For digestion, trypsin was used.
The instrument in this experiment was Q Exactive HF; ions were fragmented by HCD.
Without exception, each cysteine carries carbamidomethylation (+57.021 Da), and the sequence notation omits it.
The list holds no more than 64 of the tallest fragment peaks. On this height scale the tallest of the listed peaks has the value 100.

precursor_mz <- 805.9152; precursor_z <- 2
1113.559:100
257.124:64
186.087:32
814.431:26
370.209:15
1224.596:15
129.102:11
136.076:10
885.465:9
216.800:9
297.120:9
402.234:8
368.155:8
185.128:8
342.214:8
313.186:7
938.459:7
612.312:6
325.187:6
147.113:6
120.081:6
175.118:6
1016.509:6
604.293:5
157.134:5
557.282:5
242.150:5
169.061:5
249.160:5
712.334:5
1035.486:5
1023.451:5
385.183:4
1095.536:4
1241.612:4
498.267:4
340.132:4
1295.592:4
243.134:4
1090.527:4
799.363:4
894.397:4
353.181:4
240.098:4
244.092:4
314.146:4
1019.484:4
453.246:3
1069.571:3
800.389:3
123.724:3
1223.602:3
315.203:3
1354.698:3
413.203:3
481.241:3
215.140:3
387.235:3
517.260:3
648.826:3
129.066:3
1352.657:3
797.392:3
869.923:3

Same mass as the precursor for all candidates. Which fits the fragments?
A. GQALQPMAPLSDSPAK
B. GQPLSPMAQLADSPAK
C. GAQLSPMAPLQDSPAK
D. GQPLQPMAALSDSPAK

A: GQALQPMAPLSDSPAK. Series b and y, matched ions: 17 for A, 5 for B, 9 for C and 6 for D.

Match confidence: 99%
Peaks accounted for: {"147.113": "y1", "315.203": "y3", "402.234": "y4", "517.260": "y5", "604.293": "y6", "814.431": "y8", "885.465": "y9", "1016.509": "y10", "1113.559": "y11", "557.282": "y11(2+)", "1241.612": "y12", "1354.698": "y13", "186.087": "b2", "257.124": "b3", "370.209": "b4", "498.267": "b5", "797.392": "b8", "129.102": "y1-18", "1223.602": "y12-18", "1224.596": "y12-17", "612.312": "y12-18(2+)", "169.061": "b2-17", "240.098": "b3-17", "353.181": "b4-17", "481.241": "b5-17", "342.214": "a4", "157.134": "int(AL-28)", "185.128": "int(AL)", "242.150": "int(LQ)", "313.186": "int(QAL)", "413.203": "int(PLSD)"}